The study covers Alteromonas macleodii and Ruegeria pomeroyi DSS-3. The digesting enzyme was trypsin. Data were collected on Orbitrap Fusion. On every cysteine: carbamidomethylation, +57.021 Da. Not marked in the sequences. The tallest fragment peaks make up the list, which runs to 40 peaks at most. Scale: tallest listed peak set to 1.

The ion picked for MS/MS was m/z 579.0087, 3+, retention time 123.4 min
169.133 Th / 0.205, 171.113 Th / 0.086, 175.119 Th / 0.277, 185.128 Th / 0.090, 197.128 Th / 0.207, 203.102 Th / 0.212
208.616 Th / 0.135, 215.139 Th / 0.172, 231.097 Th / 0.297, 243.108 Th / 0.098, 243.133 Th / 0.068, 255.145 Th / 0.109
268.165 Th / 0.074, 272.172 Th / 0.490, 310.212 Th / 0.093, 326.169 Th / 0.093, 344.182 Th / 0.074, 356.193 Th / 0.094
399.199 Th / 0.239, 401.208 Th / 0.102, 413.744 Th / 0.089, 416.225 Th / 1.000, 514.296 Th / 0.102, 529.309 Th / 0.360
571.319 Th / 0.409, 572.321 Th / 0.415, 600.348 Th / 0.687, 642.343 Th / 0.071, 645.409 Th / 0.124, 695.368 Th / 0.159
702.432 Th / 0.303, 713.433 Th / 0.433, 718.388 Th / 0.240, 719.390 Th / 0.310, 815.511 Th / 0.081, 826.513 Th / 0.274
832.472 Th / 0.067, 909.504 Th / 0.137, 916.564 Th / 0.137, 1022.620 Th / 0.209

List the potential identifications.
TELGLGAAPVLLALPGSR
Certainty: confident
Could also be: n/a

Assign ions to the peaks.
y4+ (416.225); y6+ (600.348); y7+ (713.433); y5+ (529.309); b2+ (231.097); y1+ (175.119); y8+ (826.513); y4-NH3+ (399.199); a2+ (203.102); int PV (197.128); int PV-CO (169.133); int EL-CO (215.139); b8-H2O+ (695.368); b10+ (909.504); y4++ (208.616); b3-H2O+ (326.169); int PVL (310.212); int LA (185.128); int LG (171.113); int APV (268.165); b3+ (344.182); b7+ (642.343); int EL (243.133)